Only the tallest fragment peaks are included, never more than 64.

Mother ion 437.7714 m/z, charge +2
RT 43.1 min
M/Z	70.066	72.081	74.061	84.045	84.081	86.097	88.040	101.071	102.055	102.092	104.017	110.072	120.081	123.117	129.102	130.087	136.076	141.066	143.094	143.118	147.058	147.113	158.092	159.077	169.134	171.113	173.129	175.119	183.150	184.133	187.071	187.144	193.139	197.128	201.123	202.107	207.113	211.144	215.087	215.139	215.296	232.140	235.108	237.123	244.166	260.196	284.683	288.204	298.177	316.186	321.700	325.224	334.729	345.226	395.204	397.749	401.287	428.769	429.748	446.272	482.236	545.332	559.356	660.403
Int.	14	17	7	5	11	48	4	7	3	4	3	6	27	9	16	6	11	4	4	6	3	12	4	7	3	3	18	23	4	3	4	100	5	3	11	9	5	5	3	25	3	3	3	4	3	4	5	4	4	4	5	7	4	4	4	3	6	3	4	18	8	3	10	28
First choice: TLTITAVR
Confidence: 99%
PTMs: none
Chemical formula: C38H71N11O12
Mass error: -0.1 ppm
Intensity explained: 51%
From protein: SHSP domain-containing protein (Esi_0067_0009, D7G5P0)
Protein's organism: Ectocarpus siliculosus
Ion assignments:
a2	187.14
imm. L/I	86.10
y6	660.40
b2	215.14
y1	175.12
y4	446.27
imm. V	72.08
y5	559.36
a1	74.06
internal-AV-CO	143.12
y6-H2O^2	321.70
b3-H2O	298.18
y1-NH3	158.09
b3	316.19
y3	345.23
b2-H2O	197.13
p-H2O^2	428.77
internal-AV	171.11

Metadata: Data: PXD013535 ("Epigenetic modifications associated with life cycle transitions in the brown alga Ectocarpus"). In terms of species, the sample is from Ectocarpus siliculosus. The sample: strain: Ec32; material: histones from isolated nuclei; extract: acid-extracted histones, SDS-PAGE gel band, protease digest. Enzyme used for proteolysis: trypsin. Fragmentation by HCD; spectra measured on Q Exactive HF-X.